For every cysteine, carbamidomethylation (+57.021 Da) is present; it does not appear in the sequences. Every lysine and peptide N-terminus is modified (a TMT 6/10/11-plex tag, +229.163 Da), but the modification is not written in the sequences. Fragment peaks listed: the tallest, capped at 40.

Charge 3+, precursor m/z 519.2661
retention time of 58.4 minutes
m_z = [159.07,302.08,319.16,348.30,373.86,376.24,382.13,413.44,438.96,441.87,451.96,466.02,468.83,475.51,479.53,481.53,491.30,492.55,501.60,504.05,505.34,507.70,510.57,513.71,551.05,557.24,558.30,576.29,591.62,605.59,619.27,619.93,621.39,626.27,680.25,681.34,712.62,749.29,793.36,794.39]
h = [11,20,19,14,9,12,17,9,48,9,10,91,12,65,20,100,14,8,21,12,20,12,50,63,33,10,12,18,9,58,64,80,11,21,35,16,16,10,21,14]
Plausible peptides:
* YSAELHVAHWN, 99%
Theoretical neutral mass: 1554.7782 Da
Precursor error: -1.1 ppm
Backbone bonds with an ion: 6 of 10
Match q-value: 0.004
From protein: Carbonic anhydrase 1 (CA1, P00915)
Protein positions: 115-125
Measured neutral mass: 1554.776 Da
Peptide ends: one end was not made by the enzyme
Peak identities: 319.16 [y(2)], 626.27 [y(5)], 382.13 [y(6)²⁺], 438.96 [y(7)²⁺], 680.25 [b(4)], 793.36 [b(5)], 466.02 [b(6)²⁺], 551.05 [b(8)²⁺], 619.27 [b(9)²⁺], 413.44 [b(9)³⁺], 712.62 [b(10)²⁺], 475.51 [b(10)³⁺], 302.08 [y(2)-NH3], 159.07 [W immonium], 681.34 [b(4) M+1]

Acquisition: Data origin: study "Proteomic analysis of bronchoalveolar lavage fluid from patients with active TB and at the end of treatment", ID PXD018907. The biological source of the sample is Homo sapiens. Exploratory study of the host proteome in bronchoalveolar lavage fluid supernatant from tuberculosis patients, comparing active pretreatment TB cases with clinically cured patients at the end of standard 6-month therapy (one of whom later relapsed). All ten patient samples were multiplexed in a single TMT 10-plex set and fractionated into 10 fractions before LC-MS. Sample details: material: bronchoalveolar lavage fluid supernatant; mixed groups: active TB pretreatment and end of treatment in one TMT set; extract: albumin and IgG depleted, C18 StageTip fractionated peptides; fraction: fraction 4. The protease used was trypsin. Tandem mass spectra were obtained on Orbitrap Fusion Lumos by means of CID fragmentation. Fragment m/z values are accurate only to about 0.5.